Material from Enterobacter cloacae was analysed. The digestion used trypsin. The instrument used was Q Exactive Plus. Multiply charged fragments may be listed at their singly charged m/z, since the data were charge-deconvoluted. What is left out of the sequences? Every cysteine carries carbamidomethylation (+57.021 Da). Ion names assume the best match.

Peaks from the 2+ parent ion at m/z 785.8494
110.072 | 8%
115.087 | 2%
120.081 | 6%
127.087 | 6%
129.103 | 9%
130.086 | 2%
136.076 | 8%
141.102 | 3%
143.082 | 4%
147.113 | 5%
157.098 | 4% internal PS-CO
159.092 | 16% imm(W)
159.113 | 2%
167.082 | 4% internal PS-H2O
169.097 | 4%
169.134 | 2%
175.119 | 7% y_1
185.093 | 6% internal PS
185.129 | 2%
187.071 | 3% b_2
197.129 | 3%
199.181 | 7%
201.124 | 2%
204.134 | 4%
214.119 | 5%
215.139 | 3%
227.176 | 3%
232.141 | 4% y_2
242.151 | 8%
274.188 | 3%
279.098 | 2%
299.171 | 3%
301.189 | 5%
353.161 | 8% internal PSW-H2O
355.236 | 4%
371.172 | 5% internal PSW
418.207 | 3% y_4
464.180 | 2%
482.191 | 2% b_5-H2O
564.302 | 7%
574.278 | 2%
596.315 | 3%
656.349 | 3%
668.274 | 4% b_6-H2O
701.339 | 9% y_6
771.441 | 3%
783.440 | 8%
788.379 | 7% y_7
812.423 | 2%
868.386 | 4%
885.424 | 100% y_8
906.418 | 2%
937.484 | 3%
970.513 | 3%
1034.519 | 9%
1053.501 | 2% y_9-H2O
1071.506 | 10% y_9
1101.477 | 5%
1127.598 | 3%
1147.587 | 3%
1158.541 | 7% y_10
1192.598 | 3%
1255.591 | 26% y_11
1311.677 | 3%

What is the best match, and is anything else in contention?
{"EGEPSWPSPWGEGR": "99%"}

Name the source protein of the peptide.
Cysteine--tRNA ligase (cysS, A0A421ILF2), residues 189 to 202.

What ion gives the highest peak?
m/z 885.424, ion y_8, the last 8 residues (PSPWGEGR), charge 1+.